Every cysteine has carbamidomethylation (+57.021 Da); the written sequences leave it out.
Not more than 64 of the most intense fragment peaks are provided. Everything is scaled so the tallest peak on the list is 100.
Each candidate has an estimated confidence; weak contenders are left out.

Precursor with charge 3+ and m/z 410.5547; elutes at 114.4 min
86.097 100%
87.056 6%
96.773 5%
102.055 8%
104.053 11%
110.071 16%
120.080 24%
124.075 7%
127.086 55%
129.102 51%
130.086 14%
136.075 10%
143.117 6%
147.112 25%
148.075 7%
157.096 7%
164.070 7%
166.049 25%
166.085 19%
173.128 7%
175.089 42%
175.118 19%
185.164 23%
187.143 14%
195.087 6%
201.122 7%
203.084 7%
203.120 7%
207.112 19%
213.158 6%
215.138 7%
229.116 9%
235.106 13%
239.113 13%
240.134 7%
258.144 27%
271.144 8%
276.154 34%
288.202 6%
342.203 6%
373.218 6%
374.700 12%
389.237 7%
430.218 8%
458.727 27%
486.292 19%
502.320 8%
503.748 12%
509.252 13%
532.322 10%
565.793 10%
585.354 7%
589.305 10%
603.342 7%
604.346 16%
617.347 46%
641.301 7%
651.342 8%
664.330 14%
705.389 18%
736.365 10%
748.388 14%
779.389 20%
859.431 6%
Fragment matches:
Imm-L/I 86.097
Imm-E 102.055
Imm-H 110.071
Imm-F 120.080
y1-H2O 129.102
y1-NH3 130.086
y1 147.112
a2 185.164
b2 213.158
y2-H2O 258.144
y2 276.154
y8²⁺ 458.727
y9²⁺ 509.252
y10²⁺ 565.793
y7 779.389
Candidate: VLTHGFALDEK (prob. 0.98)
Theoretical neutral mass: 1228.6452 Da
Share of listed intensity explained: 40%
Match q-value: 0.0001
Neutral mass: 1228.642 Da

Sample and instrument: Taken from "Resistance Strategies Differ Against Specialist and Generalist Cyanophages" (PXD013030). Conditions of this sample: organism: Synechococcus; treatment: cyanophage infection. Peptides were produced with trypsin as the protease. Instrument: Q Exactive; fragmentation: HCD.